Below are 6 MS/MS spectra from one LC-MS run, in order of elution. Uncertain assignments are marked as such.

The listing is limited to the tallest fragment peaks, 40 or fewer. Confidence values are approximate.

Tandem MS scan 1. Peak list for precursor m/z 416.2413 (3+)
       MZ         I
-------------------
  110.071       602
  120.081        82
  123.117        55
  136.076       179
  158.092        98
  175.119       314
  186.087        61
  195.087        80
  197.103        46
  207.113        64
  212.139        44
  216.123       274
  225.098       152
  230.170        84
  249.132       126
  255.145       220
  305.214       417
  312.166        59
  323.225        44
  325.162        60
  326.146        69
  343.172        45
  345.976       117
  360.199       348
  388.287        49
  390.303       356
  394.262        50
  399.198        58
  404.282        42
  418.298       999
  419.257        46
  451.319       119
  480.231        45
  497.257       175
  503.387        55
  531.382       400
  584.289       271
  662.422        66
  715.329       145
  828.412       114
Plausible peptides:
1) [TMTpro]-LLMSHGQR picked at isotope +1	firm, 99%
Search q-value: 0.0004 | Source protein: Periodic tryptophan protein 2 homolog (Pwp2, Q8BU03) | Protein positions: 826-833
Peak assignments: 110.071 is immonium H; 158.092 is y1-NH3; 175.119 is y1; 186.087 is GQ internal; 195.087 is HG internal; 197.103 is SH-CO internal; 225.098 is SH internal; 249.132 is y4^2+; 305.214 is tag ion; 343.172 is y3-NH3; 360.199 is y3; 390.303 is a1; 418.298 is b1; 480.231 is y4-NH3; 497.257 is y4; 503.387 is a2; 531.382 is b2; 584.289 is y5; 662.422 is b3; 715.329 is y6; 828.412 is y7

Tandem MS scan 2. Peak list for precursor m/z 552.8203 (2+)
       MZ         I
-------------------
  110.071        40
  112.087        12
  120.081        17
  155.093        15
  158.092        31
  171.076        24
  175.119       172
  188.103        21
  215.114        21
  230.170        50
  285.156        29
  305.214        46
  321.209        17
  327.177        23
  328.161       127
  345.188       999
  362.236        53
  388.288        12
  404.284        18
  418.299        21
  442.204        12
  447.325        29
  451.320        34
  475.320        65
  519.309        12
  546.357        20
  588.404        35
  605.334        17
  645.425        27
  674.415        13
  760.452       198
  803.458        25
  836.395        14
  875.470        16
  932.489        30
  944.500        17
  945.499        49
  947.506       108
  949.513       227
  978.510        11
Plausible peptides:
1) [TMTpro]-GILGDP[Oxidation]GR	fair, 75%
2) anything else	speculative, 25%
Peak assignments: 112.087 is immonium R-NH3; 158.092 is y1-NH3; 171.076 is P[Oxidation]G internal; 175.119 is y1; 215.114 is y2-NH3; 305.214 is tag ion; 327.177 is y3-H2O; 328.161 is y3-NH3; 345.188 is y3; 362.236 is b1; 442.204 is y4-H2O; 447.325 is a2; 475.320 is b2; 588.404 is b3; 645.425 is b4; 760.452 is b5

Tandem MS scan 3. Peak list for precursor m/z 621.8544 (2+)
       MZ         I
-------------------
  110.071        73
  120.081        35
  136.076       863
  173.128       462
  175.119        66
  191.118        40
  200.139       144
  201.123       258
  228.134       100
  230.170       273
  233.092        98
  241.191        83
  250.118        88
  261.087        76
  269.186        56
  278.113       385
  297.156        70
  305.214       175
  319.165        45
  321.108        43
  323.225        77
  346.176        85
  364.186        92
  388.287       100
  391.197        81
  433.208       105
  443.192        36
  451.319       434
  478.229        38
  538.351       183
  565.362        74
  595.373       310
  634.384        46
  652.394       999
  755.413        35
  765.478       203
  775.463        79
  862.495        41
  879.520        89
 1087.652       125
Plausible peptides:
1) SLYNLGGSK[TMTpro]	firm, 99%
Precursor mass error: +0.2 ppm | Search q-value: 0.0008 | Source protein: Keratin, type II cytoskeletal 5 (KRT5, P13647) | Protein positions: 64-72
Peak assignments: 136.076 is immonium Y; 173.128 is a2; 200.139 is NL-CO internal; 201.123 is b2; 228.134 is NL internal; 250.118 is YN-CO internal; 278.113 is YN internal; 305.214 is tag ion; 346.176 is b3-H2O; 364.186 is b3; 391.197 is LYN internal; 451.319 is y1; 478.229 is b4; 538.351 is y2; 595.373 is y3; 634.384 is y4-H2O; 652.394 is y4; 765.478 is y5; 862.495 is y6-NH3; 879.520 is y6

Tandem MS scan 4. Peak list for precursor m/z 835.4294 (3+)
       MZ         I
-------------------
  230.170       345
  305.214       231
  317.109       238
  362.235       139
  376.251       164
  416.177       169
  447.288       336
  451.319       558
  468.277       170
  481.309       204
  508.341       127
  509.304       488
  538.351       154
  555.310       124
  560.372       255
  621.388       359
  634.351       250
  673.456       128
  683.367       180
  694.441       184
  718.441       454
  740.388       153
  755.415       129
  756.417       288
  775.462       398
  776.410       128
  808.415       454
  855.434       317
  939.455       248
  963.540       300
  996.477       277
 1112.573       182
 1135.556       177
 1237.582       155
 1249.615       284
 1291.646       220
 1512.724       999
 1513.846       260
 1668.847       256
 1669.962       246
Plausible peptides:
1) [TMTpro]-GFP[Oxidation]GEMGPSGPP[Oxidation]GPQGPP[Oxidation]GK[TMTpro]	fair, 65%
2) anything else	speculative, 35%
Peak assignments: 305.214 is tag ion; 362.235 is b1; 451.319 is y1; 481.309 is a2; 508.341 is y2; 509.304 is b2; 621.388 is y3; 634.351 is y10^2+; 718.441 is y4; 775.462 is y5; 808.415 is b5; 939.455 is b6; 996.477 is b7; 1237.582 is b10

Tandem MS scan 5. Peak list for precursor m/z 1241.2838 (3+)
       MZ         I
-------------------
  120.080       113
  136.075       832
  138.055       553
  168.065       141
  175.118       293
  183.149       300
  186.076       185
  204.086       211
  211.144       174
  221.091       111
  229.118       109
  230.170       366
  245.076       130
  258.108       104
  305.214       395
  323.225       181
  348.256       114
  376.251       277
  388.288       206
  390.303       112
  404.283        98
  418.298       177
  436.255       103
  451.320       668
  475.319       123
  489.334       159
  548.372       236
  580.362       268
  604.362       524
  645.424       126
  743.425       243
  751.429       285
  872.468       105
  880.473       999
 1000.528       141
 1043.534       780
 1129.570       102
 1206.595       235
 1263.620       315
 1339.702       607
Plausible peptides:
1) [TMTpro]-AIDFEYYGYLDEDDGVIVPLEQEYEK[TMTpro] picked at isotope +1	firm, 99%
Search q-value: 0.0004
Peak assignments: 120.080 is immonium F; 136.075 is immonium Y; 183.149 is PL-CO internal; 211.144 is PL internal; 221.091 is YG internal; 229.118 is ID internal; 245.076 is DE internal; 258.108 is EQ internal; 305.214 is tag ion; 348.256 is a1; 376.251 is b1; 451.320 is y1; 489.334 is b2; 580.362 is y2; 604.362 is b3; 743.425 is y3; 751.429 is b4; 872.468 is y4; 880.473 is b5; 1000.528 is y5; 1043.534 is b6; 1129.570 is y6; 1206.595 is b7; 1263.620 is b8; 1339.702 is y8

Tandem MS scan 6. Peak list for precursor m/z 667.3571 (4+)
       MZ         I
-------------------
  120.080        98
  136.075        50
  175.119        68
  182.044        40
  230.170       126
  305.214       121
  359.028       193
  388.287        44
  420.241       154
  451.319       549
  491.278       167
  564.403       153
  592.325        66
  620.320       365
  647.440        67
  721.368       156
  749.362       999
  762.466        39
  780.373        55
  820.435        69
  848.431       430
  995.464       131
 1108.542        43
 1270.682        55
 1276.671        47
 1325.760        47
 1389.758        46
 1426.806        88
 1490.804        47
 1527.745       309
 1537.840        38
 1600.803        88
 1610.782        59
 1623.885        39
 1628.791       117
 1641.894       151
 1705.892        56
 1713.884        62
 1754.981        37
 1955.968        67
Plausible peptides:
1) [TMTpro]-DAEEVISQTIDTIVDM[Oxidation]IK[TMTpro] with a sodium ion in place of a proton (+21.982 Da); the site is not settled	good, 90%
Source protein: Collagen alpha-1(VI) chain (Col6a1, Q04857) | Protein positions: 222-239
Peak assignments: 305.214 is tag ion; 420.241 is b1; 451.319 is y1; 491.278 is b2; 564.403 is y2; 592.325 is a3; 620.320 is b3; 647.440 is y3-CH4SO; 721.368 is a4; 749.362 is b4; 762.466 is y4-CH4SO; 820.435 is a5; 848.431 is b5; 1276.671 is y8; 1325.760 is y9-CH4SO; 1389.758 is y9; 1426.806 is y10-CH4SO; 1490.804 is y10; 1527.745 is b11; 1600.803 is a12; 1610.782 is b12-H2O; 1628.791 is b12; 1641.894 is y12-CH4SO; 1705.892 is y12; 1754.981 is y13-CH4SO; 1955.968 is b15

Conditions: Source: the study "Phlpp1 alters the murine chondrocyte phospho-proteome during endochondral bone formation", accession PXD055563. The sample was obtained from Mus musculus. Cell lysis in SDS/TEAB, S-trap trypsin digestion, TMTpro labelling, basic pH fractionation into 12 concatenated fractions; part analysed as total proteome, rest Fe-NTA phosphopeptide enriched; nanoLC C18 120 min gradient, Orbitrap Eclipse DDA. Sample conditions: material: chondrocytes; extract: total protein (unenriched); fraction: 04. Protease for the digest: trypsin.